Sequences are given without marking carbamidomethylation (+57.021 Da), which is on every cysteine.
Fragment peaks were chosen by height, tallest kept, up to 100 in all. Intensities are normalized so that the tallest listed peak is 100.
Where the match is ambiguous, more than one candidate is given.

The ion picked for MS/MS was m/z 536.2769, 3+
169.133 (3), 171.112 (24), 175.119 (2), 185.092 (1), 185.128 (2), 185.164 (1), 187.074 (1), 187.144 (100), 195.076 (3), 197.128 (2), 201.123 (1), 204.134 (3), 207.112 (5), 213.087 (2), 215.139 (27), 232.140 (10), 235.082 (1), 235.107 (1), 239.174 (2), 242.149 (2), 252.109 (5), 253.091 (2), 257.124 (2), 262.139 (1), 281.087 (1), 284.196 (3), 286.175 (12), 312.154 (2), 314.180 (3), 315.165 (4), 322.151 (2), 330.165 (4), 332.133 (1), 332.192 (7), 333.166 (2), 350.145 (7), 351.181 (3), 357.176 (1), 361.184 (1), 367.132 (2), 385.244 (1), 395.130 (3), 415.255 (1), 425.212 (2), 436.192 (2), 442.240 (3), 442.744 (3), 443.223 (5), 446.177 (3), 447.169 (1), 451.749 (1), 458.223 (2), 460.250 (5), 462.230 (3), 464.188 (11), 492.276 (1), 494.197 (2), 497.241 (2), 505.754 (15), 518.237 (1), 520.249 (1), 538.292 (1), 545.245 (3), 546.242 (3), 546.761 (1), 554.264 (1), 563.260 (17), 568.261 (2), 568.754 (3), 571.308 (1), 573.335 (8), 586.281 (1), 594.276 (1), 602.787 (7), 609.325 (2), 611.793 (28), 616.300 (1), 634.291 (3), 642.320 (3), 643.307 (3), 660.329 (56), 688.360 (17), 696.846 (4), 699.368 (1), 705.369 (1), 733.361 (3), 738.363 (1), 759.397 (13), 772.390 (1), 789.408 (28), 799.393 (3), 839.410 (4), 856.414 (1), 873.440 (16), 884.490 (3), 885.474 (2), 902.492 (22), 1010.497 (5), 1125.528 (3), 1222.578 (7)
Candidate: TIAVPDHNVPTTEGR
Est. probability: 99%
Mods: none
Elemental formula: C68H111N21O24
Calculated mass: 1605.8111 Da
Explained intensity: 61%
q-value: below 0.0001
Taxon: Ruegeria pomeroyi
Precursor neutral mass: 1605.809 Da
Residues the ladder does not order: T1-I2, P10-T11
Assignments: 175.119 y1 | 185.092 int PD-CO | 185.128 int IA | 187.144 a2 | 197.128 b2-H2O | 213.087 int PD | 215.139 b2 | 232.140 y2 | 252.109 int HN | 253.091 int DH | 286.175 b3 | 312.154 int VPD | 350.145 int PDH | 361.184 y3 | 367.132 int DHN | 385.244 b4 | 462.230 y4 | 464.188 int PDHN | 497.241 y9-NH3^2+ | 505.754 y9^2+ | 554.264 y10-H2O^2+ | 563.260 int PDHNV | 602.787 y11-H2O^2+ | 611.793 y11^2+ | 642.320 y6-H2O | 643.307 y6-NH3 | 660.329 y6 | 696.846 y13^2+ | 759.397 y7 | 856.414 y8-NH3 | 873.440 y8 | 1010.497 y9 | 1125.528 y10 | 1222.578 y11
Likely interfering peptide: AVLTDIQQGK, charge 2, m/z 536.80; its peaks: 171.112 b2 | 204.134 y2 | 284.196 b3 | 332.192 y3 | 460.250 y4 | 573.335 y5 | 688.360 y6 | 789.408 y7 | 902.492 y8

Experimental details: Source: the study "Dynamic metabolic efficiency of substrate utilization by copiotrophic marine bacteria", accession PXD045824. Organisms in this study: Alteromonas macleodii and Ruegeria pomeroyi DSS-3. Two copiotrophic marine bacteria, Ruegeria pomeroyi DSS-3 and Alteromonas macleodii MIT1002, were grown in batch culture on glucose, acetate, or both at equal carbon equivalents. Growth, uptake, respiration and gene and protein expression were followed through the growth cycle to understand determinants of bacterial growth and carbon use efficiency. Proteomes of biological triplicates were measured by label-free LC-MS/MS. Sample conditions: strain: DSS-3; material: cells; medium: acetate. Enzyme: trypsin. Source instrument: Orbitrap Fusion.